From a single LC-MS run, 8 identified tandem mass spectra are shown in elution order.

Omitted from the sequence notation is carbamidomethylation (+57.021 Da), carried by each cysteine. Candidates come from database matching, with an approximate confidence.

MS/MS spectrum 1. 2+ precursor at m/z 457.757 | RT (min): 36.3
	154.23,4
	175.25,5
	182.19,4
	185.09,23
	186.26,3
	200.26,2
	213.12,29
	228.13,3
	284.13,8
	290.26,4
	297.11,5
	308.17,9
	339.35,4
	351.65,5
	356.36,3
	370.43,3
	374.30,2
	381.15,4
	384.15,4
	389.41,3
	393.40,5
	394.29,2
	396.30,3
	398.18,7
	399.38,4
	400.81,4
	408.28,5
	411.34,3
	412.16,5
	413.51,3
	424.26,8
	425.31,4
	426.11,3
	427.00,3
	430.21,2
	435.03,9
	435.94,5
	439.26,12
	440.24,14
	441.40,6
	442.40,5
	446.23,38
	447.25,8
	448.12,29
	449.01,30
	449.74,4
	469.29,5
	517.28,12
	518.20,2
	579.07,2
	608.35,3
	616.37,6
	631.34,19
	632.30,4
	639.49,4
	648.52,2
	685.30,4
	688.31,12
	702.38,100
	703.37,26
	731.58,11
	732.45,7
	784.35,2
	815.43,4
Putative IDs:
1) VLANAGVDR (secure, 99%)
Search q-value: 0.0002; Protein's organism: Myxococcus xanthus; Order not fixed by the main ion series: G6-V7
Annotation: 175.25 y1; 185.09 a2; 213.12 b2; 284.13 b3; 290.26 y2; 381.15 b4-NH3; 398.18 b4; 446.23 y4; 447.25 y4 M+1; 449.01 precursor-H2O^2+; 469.29 b5; 517.28 y5; 518.20 y5 M+1; 608.35 b7-NH3; 631.34 y6; 632.30 y6 M+1; 685.30 y7-NH3; 702.38 y7; 703.37 y7 M+1; 815.43 y8

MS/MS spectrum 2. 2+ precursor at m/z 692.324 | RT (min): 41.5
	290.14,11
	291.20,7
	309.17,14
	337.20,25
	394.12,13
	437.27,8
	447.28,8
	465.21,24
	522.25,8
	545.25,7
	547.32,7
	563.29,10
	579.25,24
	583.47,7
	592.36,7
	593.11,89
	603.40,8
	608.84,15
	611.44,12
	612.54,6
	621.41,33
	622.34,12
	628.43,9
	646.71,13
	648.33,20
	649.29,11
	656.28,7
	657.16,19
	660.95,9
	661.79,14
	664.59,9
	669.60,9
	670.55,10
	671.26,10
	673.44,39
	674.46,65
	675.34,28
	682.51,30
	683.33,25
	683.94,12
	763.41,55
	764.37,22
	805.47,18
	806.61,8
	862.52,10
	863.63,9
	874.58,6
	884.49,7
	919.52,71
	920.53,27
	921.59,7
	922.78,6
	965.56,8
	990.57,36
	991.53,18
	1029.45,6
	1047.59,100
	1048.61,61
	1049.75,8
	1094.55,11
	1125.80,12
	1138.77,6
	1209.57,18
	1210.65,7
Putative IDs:
1) AGAHGAGVALCEDR (secure, 99%)
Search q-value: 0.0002; Protein's organism: Myxococcus xanthus; Order not fixed by the main ion series: A1-G2, A9-L10
Annotation: 290.14 y2; 309.17 a4; 337.20 b4; 394.12 b5; 437.27 a6; 447.28 b6-H2O; 465.21 b6; 522.25 b7; 579.25 y4; 593.11 y11^2+; 603.40 b8-H2O; 621.41 b8; 622.34 b8 M+1; 628.43 y12^2+; 763.41 y6; 764.37 y6 M+1; 805.47 b10; 806.61 b10 M+1; 862.52 y7; 919.52 y8; 920.53 y8 M+1; 965.56 b11; 990.57 y9; 991.53 y9 M+1; 1029.45 y10-H2O; 1047.59 y10; 1048.61 y10 M+1; 1094.55 b12; 1209.57 b13; 1210.65 b13 M+1

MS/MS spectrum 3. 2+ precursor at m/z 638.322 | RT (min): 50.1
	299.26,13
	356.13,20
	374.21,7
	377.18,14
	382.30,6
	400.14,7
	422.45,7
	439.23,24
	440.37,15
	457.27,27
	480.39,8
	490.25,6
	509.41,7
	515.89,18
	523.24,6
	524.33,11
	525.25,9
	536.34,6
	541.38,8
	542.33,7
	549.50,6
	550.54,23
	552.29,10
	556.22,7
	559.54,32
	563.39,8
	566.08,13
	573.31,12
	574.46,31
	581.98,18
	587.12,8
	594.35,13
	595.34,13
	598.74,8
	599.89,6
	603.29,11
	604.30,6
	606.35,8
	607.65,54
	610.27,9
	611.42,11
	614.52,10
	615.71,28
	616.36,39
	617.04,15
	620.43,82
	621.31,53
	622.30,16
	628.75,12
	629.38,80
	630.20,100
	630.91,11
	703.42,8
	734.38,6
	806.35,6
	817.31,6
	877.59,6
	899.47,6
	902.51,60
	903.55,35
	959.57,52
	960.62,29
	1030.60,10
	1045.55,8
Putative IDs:
1) GTSAGPSDIITEK (secure, 99%)
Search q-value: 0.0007; Protein's organism: Myxococcus xanthus; Order not fixed by the main ion series: G1-T2, P6-D8, T11-K13
Annotation: 299.26 b4-H2O; 356.13 b5-H2O; 374.21 b5; 377.18 y3; 480.39 y9^2+; 490.25 y4; 515.89 y10^2+; 559.54 y11^2+; 603.29 y5; 629.38 precursor-H2O^2+; 630.20 precursor-NH3^2+; 899.47 b10; 902.51 y8; 903.55 y8 M+1; 959.57 y9; 960.62 y9 M+1; 1030.60 y10

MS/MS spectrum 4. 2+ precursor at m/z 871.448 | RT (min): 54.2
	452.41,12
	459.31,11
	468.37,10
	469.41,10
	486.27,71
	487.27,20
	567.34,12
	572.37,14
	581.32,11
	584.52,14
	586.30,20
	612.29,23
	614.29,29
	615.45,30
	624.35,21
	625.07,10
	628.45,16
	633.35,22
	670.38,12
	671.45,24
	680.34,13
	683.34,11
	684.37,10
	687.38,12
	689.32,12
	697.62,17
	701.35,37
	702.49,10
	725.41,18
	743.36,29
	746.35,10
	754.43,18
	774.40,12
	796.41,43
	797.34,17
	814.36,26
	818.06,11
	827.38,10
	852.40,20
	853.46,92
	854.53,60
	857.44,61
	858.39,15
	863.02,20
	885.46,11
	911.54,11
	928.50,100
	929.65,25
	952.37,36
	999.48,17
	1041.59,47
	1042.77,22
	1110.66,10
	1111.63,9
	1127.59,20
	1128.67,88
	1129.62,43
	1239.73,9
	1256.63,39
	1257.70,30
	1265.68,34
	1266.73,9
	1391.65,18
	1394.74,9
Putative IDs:
1) AYIEHSIANQEPLTR (secure, 99%)
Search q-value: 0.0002; Protein's organism: Myxococcus xanthus; Order not fixed by the main ion series: A1-Y2, P12-R15
Annotation: 459.31 b4-H2O; 486.27 y4; 487.27 y4 M+1; 586.30 a5; 614.29 b5; 615.45 y5; 633.35 y11^2+; 683.34 b6-H2O; 701.35 b6; 702.49 b6 M+1; 725.41 y6-H2O; 743.36 y6; 754.43 y13^2+; 796.41 b7-H2O; 797.34 b7-H2O M+1; 814.36 b7; 857.44 y7; 858.39 y7 M+1; 885.46 b8; 928.50 y8; 929.65 y8 M+1; 999.48 b9; 1041.59 y9; 1042.77 y9 M+1; 1127.59 b10; 1128.67 y10; 1129.62 y10 M+1; 1256.63 b11; 1257.70 b11 M+1; 1265.68 y11; 1266.73 y11 M+1; 1394.74 y12

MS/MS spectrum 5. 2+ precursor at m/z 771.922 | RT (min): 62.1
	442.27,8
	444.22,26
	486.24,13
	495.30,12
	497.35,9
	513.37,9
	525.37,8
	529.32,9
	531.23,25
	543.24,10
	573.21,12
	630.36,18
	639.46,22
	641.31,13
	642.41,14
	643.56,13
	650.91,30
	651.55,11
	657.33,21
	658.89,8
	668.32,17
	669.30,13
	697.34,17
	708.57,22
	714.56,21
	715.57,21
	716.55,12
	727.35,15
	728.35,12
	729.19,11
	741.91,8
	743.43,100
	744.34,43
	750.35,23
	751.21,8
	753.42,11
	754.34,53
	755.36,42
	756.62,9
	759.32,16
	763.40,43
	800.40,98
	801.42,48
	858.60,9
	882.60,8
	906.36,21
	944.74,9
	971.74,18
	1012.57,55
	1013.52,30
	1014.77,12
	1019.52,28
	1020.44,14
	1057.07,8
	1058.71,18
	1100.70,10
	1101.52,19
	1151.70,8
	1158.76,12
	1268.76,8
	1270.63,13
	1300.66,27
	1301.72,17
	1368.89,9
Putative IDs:
1) FNLRPGDTVTGPIR (secure, 99%)
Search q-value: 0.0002; Protein's organism: Myxococcus xanthus; Order not fixed by the main ion series: F1-N2, L3-R4, P5-G6, G11-R14
Annotation: 442.27 y4; 513.37 b4-H2O; 531.23 b4; 543.24 y5; 641.31 y12^2+; 642.41 y6; 657.33 a6; 668.32 b6-NH3; 743.43 y7; 744.34 y7 M+1; 763.40 precursor-H2O^2+; 800.40 b7; 801.42 b7 M+1; 858.60 y8; 1012.57 y10; 1013.52 y10 M+1; 1101.52 b10

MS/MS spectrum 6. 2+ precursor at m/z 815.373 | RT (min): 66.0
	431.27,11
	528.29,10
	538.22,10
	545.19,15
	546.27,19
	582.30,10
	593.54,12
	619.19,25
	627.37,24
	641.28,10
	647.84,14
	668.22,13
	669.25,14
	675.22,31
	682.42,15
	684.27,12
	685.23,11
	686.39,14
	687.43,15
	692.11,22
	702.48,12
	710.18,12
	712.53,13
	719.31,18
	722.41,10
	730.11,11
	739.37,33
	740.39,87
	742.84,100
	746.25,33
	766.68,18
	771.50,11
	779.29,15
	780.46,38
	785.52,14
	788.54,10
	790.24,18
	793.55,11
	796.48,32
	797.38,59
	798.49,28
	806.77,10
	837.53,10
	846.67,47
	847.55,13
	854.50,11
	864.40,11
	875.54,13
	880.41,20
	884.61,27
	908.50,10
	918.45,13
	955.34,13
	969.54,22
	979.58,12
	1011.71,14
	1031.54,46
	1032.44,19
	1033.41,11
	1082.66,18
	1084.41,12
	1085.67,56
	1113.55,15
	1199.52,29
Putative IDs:
1) AMDINPLEAPSDNDK (probable, 90%)
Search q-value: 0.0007; Protein's organism: Myxococcus xanthus; Order not fixed by the main ion series: A1-I4, P6-L7, P10-K15
Annotation: 431.27 b4; 528.29 b5-NH3; 545.19 b5; 675.22 y6; 746.25 y7; 875.54 y8; 955.34 b9; 1085.67 y10; 1199.52 y11

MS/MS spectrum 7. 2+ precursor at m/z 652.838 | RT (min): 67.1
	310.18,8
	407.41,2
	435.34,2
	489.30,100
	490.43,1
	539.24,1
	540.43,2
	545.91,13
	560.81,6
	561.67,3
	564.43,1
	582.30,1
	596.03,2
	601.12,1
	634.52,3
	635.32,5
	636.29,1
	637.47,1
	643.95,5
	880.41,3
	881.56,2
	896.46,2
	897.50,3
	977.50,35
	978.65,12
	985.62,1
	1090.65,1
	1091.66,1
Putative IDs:
1) LTIPPEMGYGAR (probable, 90%)
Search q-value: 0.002; Protein's organism: Myxococcus xanthus; Order not fixed by the main ion series: L1-T2, P5-R12
Annotation: 310.18 b3-H2O; 489.30 y9^2+; 545.91 y10^2+; 634.52 b6-NH3; 643.95 precursor-H2O^2+; 880.41 y8; 881.56 y8 M+1; 977.50 y9; 978.65 y9 M+1

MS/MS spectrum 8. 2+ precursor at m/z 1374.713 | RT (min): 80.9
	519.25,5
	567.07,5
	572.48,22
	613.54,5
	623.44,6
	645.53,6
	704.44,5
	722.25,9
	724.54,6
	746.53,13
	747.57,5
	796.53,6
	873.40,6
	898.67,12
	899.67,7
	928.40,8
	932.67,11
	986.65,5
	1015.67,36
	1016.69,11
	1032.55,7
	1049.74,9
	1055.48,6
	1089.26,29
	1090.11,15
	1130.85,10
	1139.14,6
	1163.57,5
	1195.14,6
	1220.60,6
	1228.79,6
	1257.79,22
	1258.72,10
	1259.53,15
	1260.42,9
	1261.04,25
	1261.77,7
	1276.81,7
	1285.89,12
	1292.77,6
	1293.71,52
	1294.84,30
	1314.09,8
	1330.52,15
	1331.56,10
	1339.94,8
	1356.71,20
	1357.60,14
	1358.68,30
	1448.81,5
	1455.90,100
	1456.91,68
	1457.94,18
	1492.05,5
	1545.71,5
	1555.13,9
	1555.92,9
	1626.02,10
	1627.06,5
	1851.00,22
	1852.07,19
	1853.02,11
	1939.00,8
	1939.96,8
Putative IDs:
1) LDPFVPAASPQAVPTPELTAPSSDAAAK (probable, 90%)
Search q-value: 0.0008; Protein's organism: Myxococcus xanthus; Order not fixed by the main ion series: L1-D2, P3-V5, P6-S9, P10-Q11, P16-A20, P21-K28
Annotation: 572.48 b5; 746.53 y8; 747.57 y8 M+1; 898.67 b9; 899.67 b9 M+1; 1089.26 y23^2+; 1257.79 y13; 1258.72 y13 M+1; 1261.04 y26^2+; 1276.81 b13-NH3; 1293.71 b13; 1294.84 b13 M+1; 1358.68 y14; 1455.90 y15; 1456.91 y15 M+1; 1492.05 b15; 1555.13 y16; 1626.02 y17; 1627.06 y17 M+1; 1851.00 y19; 1852.07 y19 M+1

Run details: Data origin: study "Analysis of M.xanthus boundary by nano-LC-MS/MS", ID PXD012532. The sample was sourced from Myxococcus xanthus DK 1622. Colony cells at interaction zone scraped from CTT agar, sonicated in PBS, reduced/alkylated, filter desalted, trypsin in-solution digest, ZipTip C18; nano-LC C18 (Reprosil) 120 min gradient, LTQ Orbitrap Velos Pro, DDA top10 CID. Protease: trypsin. Peptides were fragmented with CID and the spectra were recorded on LTQ Orbitrap Velos. Fragment m/z values are accurate only to about 0.5.